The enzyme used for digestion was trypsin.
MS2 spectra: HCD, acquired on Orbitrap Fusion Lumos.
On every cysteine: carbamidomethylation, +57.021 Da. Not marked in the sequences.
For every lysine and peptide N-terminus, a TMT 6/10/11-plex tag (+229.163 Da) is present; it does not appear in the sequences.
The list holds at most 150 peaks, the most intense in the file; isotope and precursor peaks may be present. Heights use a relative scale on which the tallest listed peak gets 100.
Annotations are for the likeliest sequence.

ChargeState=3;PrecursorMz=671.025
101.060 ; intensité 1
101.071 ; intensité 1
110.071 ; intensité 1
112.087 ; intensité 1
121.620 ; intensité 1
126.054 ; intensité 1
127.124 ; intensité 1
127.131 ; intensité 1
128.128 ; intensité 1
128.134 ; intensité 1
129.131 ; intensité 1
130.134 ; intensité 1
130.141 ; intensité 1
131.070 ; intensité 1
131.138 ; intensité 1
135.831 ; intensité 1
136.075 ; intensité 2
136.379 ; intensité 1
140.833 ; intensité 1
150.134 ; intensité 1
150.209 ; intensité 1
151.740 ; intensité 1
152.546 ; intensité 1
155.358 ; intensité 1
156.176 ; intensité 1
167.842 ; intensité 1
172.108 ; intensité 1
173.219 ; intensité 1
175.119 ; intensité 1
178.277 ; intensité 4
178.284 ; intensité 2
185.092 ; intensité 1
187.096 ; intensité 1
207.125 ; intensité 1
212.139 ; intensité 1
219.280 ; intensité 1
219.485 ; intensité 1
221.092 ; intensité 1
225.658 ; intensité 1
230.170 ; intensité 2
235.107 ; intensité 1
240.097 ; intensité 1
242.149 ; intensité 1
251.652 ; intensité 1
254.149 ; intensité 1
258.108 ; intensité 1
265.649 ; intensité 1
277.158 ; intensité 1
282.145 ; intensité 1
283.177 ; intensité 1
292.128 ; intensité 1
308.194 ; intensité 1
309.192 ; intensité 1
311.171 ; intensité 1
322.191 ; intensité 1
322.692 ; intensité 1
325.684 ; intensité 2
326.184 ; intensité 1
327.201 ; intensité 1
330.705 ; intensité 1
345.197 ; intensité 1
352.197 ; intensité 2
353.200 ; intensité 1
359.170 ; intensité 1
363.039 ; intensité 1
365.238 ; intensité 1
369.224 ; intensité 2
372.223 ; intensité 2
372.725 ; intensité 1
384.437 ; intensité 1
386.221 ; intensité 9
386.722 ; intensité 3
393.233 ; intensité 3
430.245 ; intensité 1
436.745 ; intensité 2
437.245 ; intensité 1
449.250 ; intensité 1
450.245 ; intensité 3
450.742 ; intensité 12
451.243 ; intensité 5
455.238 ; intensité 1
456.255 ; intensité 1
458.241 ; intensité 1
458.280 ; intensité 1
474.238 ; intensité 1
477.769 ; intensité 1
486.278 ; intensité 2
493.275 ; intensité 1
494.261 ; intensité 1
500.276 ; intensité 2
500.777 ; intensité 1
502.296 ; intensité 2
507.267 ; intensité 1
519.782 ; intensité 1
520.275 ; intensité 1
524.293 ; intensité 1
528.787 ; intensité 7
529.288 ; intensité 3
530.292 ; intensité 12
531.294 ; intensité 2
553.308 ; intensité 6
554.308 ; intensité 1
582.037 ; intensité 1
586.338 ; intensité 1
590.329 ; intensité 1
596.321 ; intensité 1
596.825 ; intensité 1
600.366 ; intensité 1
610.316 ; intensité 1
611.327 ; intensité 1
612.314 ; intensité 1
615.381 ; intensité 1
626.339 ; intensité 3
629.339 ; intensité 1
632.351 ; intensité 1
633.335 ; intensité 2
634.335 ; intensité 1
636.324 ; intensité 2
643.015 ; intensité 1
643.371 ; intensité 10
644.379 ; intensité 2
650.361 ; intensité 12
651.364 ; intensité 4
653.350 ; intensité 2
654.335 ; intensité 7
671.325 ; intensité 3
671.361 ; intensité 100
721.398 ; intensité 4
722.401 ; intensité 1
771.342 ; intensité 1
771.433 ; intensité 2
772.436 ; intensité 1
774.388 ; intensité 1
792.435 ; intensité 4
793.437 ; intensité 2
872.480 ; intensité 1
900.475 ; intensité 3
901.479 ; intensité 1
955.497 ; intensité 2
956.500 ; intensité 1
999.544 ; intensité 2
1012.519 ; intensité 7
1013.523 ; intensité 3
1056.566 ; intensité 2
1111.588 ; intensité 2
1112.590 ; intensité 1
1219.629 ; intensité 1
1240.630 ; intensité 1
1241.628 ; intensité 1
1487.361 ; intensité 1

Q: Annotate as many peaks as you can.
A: [(175.119, "y(1) +R"), (369.224, "y(3) +PP"), (456.255, "y(4) +S"), (553.308, "y(5) +P"), (277.158, "y(5)²⁺"), (650.361, "y(6) +P"), (325.684, "y(6)²⁺"), (721.398, "y(7) +A"), (792.435, "y(8) +A"), (955.497, "y(9) +Y"), (1012.519, "y(10) +G"), (1111.588, "y(11) +V"), (1240.630, "y(12) +E"), (393.233, "b(1) +Y"), (530.292, "b(2) +H"), (265.649, "b(2)²⁺"), (643.371, "b(3) +I"), (322.191, "b(3)²⁺"), (771.433, "b(4) +Q"), (386.221, "b(4)²⁺"), (900.475, "b(5) +E"), (450.742, "b(5)²⁺"), (999.544, "b(6) +V"), (500.276, "b(6)²⁺"), (1056.566, "b(7) +G"), (528.787, "b(7)²⁺"), (1219.629, "b(8) +Y"), (610.316, "b(8)²⁺"), (352.197, "y(3)-NH3"), (632.351, "y(6)-H2O"), (633.335, "y(6)-NH3"), (519.782, "b(7)-H2O²⁺"), (520.275, "b(7)-NH3²⁺"), (365.238, "a(1)"), (502.296, "a(2)"), (615.381, "a(3)"), (872.480, "a(5)"), (185.092, "PS internal"), (221.092, "GY internal"), (235.107, "YA internal"), (240.097, "QE-H2O internal"), (242.149, "IQ internal"), (258.108, "QE internal"), (282.145, "PPS internal"), (292.128, "GYA internal"), (101.071, "immonium Q"), (110.071, "immonium H"), (112.087, "immonium R-NH3"), (136.075, "immonium Y"), (230.170, "tag ion"), (127.124, "tag reporter"), (127.131, "tag reporter"), (128.128, "tag reporter"), (128.134, "tag reporter"), (129.131, "tag reporter"), (130.134, "tag reporter"), (130.141, "tag reporter"), (131.138, "tag reporter"), (322.692, "b(3)²⁺ M+1"), (326.184, "y(6)²⁺ M+1"), (353.200, "y(3)-NH3 M+1"), (386.722, "b(4)²⁺ M+1"), (451.243, "b(5)²⁺ M+1"), (500.777, "b(6)²⁺ M+1"), (529.288, "b(7)²⁺ M+1"), (531.294, "b(2) M+1"), (554.308, "y(5) M+1"), (634.335, "y(6)-NH3 M+1"), (644.379, "b(3) M+1"), (651.364, "y(6) M+1"), (722.401, "y(7) M+1"), (772.436, "b(4) M+1"), (793.437, "y(8) M+1"), (901.479, "b(5) M+1"), (956.500, "y(9) M+1"), (1013.523, "y(10) M+1"), (1112.590, "y(11) M+1"), (1241.628, "y(12) M+1")]

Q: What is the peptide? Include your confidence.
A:
#1 YHIQEVGYAAPPSPPR - 99%

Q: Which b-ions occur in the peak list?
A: b1, b2, b3, b4, b5, b6, b7 and b8.

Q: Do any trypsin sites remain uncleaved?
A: Missed cleavages: none.

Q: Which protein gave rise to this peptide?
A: Extracellular matrix protein 1 (ECM1, A0A8I3P5P0, Canis lupus), residues 40 to 55 (not unique: other genes encoding it, 3).

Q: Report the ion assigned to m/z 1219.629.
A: m/z 1219.629 corresponds to b(8), i.e. the first 8 residues (YHIQEVGY), charge 1+.